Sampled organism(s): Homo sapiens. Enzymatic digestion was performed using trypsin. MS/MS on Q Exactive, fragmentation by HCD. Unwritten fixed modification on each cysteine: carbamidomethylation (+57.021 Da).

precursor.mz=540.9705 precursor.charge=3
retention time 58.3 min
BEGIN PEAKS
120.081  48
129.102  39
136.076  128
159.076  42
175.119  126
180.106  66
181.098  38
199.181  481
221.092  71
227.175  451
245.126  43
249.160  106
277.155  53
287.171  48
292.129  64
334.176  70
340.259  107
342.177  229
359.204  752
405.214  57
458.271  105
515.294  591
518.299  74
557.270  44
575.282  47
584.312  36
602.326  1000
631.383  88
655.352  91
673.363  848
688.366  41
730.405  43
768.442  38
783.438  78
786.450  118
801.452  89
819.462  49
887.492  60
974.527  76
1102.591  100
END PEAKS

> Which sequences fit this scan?
LIYRTSTLASGVPSR - very high

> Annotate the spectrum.
136.076 imm(Y) | 159.076 AS internal | 175.119 y1 | 180.106 y3++ | 199.181 a2 | 227.175 b2 | 245.126 y2-NH3 | 249.160 IY-CO internal | 277.155 IY internal | 342.177 y3-NH3 | 359.204 y3 | 458.271 y4 | 515.294 y5 | 584.312 y6-H2O | 602.326 y6 | 655.352 y7-H2O | 673.363 y7 | 768.442 y8-H2O | 786.450 y8 | 887.492 y9 | 974.527 y10

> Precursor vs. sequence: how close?
The error is -6.1 ppm relative to the theoretical m/z of 540.9738.

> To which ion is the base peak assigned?
The signal at m/z 602.326 is annotated y6: the last 6 residues (SGVPSR), charge 1+.

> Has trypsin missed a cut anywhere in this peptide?
Yes, 1; the enzyme did not cut after R4.

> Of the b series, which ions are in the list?
b2.